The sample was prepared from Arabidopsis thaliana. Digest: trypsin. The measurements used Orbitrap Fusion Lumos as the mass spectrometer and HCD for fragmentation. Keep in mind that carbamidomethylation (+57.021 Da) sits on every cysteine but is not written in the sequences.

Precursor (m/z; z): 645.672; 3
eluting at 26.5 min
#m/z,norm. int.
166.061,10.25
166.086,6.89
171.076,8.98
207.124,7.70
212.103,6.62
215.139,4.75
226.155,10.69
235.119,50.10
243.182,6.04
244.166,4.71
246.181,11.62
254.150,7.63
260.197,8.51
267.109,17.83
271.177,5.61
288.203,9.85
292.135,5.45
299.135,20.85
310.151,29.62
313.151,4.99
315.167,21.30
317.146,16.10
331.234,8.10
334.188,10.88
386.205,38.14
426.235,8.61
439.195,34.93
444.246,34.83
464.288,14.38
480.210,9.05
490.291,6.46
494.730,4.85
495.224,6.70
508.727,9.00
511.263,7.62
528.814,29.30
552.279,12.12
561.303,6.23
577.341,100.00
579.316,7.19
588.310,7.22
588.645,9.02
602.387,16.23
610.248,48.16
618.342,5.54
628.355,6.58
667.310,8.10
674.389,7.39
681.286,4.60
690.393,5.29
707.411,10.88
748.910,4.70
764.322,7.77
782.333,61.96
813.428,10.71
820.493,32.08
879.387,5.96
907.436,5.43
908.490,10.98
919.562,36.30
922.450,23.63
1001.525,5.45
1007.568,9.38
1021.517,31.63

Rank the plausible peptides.
TAHEIDDPHVIKDFAVK
Estimated confidence: near certain
Could also be: -

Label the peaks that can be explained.
207.12 PH-28 internal
235.12 PH internal
246.18 y2
267.11 HE internal
310.15 b3
334.19 PHV internal
439.20 b4
464.29 y4
495.22 HEID internal
508.73 b9^2
528.81 y9^2
552.28 b5
561.30 y5-18
577.34 y10^2
579.32 y5
588.31 y15^3
588.65 y15^3 isotope
667.31 b6
690.39 PHVIKD internal
707.41 y6
748.91 y13^2
764.32 b7-18
782.33 b7
813.43 y14^2
820.49 y7
879.39 b8
919.56 y8